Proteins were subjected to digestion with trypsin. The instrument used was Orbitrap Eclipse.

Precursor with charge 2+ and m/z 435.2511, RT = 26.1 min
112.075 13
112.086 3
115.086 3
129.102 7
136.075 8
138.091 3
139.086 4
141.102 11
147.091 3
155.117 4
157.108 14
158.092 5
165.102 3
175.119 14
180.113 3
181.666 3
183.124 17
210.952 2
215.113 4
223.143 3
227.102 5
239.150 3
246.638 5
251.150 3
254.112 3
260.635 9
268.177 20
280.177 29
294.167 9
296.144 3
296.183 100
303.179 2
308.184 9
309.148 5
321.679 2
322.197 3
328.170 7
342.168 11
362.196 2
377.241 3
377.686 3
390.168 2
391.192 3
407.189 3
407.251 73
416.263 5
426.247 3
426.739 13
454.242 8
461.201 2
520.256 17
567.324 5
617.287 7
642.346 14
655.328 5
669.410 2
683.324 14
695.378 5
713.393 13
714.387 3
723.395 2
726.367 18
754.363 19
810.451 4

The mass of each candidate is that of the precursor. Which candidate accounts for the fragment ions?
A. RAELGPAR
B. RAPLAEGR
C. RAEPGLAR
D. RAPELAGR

RAPELAGR, option D.

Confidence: secure
Ions assigned:
157.108  y_1-H2O
642.346  y_6
175.119  y_1
426.739  prec-NH3^2+
713.393  y_7
454.242  b_4
567.324  b_5
416.263  y_4
695.378  b_7
158.092  y_1-NH3
215.113  y_2-NH3
426.247  prec-H2O^2+
112.086  Imm-R-NH3
303.179  y_3
321.679  y_6^2+